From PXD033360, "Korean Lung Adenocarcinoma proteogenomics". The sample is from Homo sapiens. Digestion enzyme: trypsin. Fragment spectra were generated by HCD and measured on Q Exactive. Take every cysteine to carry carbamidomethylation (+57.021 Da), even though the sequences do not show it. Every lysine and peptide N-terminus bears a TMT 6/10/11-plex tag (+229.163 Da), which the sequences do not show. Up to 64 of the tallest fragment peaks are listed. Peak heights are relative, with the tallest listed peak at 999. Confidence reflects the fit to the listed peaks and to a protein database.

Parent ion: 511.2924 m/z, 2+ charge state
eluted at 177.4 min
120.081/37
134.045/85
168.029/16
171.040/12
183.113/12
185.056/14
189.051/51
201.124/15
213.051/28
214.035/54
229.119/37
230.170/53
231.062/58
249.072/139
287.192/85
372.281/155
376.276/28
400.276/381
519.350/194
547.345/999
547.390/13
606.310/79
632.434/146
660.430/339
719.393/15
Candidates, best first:
#1 GLFIIDD 0.99
PTMs: only the fixed ones | Precursor error: +0.8 ppm | Intensity explained: 89% | Backbone bonds with an ion: 6 of 6 | Order not fixed by the main ion series: none
Labelled peaks:
- y_1, 134.045
- y_2, 249.072
- b_1, 287.192
- b_2, 400.276
- b_3, 547.345
- b_4, 660.430
- y_2-H2O, 231.062
- a_2, 372.281
- a_3, 519.350
- a_4, 632.434
- int(ID-CO), 201.124
- int(ID), 229.119
- imm(F), 120.081
- whole tag, 230.170